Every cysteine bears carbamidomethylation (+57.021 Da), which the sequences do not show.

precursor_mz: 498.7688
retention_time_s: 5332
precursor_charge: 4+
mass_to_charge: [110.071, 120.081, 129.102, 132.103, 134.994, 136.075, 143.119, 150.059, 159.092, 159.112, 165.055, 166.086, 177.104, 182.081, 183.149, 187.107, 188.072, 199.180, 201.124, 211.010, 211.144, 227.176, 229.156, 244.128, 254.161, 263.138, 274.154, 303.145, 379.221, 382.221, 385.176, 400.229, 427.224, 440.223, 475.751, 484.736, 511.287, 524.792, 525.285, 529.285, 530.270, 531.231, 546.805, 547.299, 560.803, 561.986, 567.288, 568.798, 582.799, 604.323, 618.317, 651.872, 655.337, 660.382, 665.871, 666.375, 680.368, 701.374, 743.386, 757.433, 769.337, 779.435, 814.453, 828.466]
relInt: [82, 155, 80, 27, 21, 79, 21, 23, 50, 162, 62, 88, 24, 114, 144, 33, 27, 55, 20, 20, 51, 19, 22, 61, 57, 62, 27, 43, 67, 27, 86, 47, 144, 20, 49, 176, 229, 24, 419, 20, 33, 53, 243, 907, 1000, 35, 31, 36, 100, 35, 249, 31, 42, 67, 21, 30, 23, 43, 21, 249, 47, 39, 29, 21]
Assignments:
547.30 y(5)
618.32 b(11)^2+
757.43 y(7)
484.74 b(8)^2+
120.08 immonium F
582.80 b(10)^2+
166.09 y(1)
660.38 y(6)
379.22 y(7)^2+
159.09 immonium W
530.27 y(5)-NH3
274.15 y(5)^2+
382.22 int(PRGA)
828.47 y(8)
440.22 b(4)
Proposed peptides:
1. DPRADRWAPVAPLPRGAF (prob. 0.90)
PTMs: none
Molecular formula: C91H138N28O23
Monoisotopic mass: 1991.0490 Da
Explained intensity: 35%
Bonds covered: 7 of 17
Organism: Homo sapiens
Measured neutral mass: 1991.046 Da
Residues whose order the peaks leave open: D1-A4, D5-A8, P9-V10, P14-A17

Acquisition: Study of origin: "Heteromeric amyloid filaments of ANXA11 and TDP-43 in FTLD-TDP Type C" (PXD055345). The sample material stems from Homo sapiens. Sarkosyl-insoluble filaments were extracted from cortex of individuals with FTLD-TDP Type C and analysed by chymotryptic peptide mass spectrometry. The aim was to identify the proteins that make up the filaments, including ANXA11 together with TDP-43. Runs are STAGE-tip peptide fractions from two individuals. Digestion enzyme: chymotrypsin. Recorded with HCD fragmentation (instrument: Q Exactive Plus).